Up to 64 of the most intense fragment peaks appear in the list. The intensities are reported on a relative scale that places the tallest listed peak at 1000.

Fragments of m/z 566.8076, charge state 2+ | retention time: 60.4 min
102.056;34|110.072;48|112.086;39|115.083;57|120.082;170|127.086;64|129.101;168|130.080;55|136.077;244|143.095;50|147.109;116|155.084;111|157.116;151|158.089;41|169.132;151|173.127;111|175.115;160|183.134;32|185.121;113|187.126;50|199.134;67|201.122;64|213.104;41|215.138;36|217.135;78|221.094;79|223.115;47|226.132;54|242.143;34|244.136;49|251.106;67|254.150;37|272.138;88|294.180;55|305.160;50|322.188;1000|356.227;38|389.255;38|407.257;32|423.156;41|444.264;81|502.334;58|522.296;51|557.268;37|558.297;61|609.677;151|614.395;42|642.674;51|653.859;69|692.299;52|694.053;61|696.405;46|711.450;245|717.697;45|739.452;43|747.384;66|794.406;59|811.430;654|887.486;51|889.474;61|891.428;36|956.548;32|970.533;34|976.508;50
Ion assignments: y2 +FR at 322.188, y7 at 889.474, y8 +S at 976.508, b2 +RS at 244.136, b6 at 696.405, b7 +D at 811.430, y2-NH3 at 305.160, b2-H2O at 226.132, b7-NH3 at 794.406, precursor-NH3^2+ at 558.297, imm E at 102.056, imm R-NH3 at 112.086, imm F at 120.082
Top candidate: RSPLLEDFR
Estimated confidence: 0.95
PTMs: none
Elemental formula: C50H81N15O15
Calculated monoisotopic mass: 1131.6037 Da
Cleavages seen: 4 of 8
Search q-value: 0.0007
Precursor neutral mass: 1131.601 Da
Residues whose order the peaks leave open: P3-E6, F8-R9

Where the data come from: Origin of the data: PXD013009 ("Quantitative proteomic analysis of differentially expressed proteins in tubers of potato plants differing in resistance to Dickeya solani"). Derived from Solanum tuberosum. Sample conditions: material: tuber tissue. Protein cleavage by trypsin. Recorded on Q Exactive.